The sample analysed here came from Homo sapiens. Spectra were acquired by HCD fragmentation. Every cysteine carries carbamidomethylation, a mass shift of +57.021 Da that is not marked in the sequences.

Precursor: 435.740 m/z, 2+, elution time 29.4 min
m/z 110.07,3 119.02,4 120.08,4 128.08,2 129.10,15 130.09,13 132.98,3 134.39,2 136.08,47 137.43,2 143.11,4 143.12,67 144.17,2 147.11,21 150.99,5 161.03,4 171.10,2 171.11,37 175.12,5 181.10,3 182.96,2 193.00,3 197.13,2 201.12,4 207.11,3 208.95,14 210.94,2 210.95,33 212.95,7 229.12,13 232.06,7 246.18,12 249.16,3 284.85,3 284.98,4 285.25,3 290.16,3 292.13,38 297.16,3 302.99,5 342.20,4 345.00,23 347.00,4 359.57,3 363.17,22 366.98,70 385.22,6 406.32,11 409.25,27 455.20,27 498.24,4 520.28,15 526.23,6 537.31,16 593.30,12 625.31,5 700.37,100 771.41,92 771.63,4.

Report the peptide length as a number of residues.
The peptide is 7 residues long.

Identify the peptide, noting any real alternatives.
{"VAYQYVK": "90%"}

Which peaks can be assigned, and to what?
129.10 y1-H2O; 130.09 y1-NH3; 136.08 imm. Y; 143.12 a2; 147.11 y1; 171.11 b2; 246.18 y2; 292.13 int. YQ; 363.17 int. AYQ; 409.25 y3; 455.20 int. YQY; 520.28 y4-NH3; 526.23 int. AYQY; 537.31 y4; 625.31 b5; 700.37 y5; 771.41 y6

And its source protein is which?
Single-stranded DNA-binding protein, mitochondrial (SSBP1, Q04837), residues 97 to 103.